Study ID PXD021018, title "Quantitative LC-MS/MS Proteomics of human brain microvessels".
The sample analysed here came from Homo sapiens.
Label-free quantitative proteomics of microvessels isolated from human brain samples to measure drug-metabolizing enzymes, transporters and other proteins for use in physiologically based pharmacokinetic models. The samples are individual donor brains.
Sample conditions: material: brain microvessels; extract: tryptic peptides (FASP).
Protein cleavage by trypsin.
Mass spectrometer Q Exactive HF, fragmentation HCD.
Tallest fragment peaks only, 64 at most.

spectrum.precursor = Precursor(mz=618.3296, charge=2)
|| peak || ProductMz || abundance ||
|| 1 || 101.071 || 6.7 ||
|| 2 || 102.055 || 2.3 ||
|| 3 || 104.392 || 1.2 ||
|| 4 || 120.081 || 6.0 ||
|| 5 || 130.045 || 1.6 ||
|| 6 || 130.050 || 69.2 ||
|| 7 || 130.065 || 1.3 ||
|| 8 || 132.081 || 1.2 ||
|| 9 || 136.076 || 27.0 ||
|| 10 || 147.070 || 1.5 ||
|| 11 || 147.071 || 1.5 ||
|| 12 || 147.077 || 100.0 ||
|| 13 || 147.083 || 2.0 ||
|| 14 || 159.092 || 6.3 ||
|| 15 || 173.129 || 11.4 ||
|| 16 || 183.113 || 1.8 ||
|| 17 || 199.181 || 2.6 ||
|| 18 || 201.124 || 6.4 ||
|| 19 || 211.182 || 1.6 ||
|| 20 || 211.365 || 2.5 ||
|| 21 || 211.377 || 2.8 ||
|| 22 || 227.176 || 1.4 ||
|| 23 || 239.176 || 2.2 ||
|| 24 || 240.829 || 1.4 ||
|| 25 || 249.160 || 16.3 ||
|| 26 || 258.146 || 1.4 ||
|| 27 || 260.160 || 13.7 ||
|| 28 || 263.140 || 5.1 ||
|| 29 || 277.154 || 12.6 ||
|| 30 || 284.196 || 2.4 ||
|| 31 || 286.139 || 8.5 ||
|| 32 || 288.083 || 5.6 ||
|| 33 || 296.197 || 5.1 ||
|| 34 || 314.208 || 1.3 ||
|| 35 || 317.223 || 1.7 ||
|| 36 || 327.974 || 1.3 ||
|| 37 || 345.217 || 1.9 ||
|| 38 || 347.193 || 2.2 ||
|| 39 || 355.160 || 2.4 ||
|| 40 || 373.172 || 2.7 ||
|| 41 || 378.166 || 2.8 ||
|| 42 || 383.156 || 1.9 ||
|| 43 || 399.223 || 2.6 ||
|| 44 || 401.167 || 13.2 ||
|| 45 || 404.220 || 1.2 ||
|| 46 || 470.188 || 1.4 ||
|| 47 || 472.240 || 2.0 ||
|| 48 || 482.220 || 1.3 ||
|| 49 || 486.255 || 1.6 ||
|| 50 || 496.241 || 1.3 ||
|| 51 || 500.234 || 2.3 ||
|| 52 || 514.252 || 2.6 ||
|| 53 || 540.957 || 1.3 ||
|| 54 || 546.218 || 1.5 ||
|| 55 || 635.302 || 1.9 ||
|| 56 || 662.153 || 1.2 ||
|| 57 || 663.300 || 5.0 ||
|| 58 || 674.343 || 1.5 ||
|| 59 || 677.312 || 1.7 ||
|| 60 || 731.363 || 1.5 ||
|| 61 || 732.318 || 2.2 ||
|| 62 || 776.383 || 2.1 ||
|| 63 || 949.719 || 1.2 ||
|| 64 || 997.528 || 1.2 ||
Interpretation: IYVDDGLISLQ [0.99]
Mods: none | Formula: C56H90N12O19 | Calculated mass: 1234.6445 Da | Mass error: +0.1 ppm | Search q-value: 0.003 | Species: Homo sapiens | Observed mass: 1234.645 Da | Order not shown by the fragments: I1-Y2, V3-G6
Marked peaks: immonium Q 101.071; y1-NH3 130.050; immonium Y 136.076; y1 147.077; int. IS-CO 173.129; int. IS-H2O 183.113; int. LI-CO 199.181; int. IS 201.124; int. LI 227.176; a2 249.160; y2 260.160; int. YV 263.140; b2 277.154; int. GLI 284.196; int. DGL 286.139; int. DDG 288.083; int. LIS-H2O 296.197; int. LIS 314.208; y3 347.193; int. YVD 378.166; int. DGLI 399.223; int. DDGL 401.167; a6 635.302; b6 663.300; b7 776.383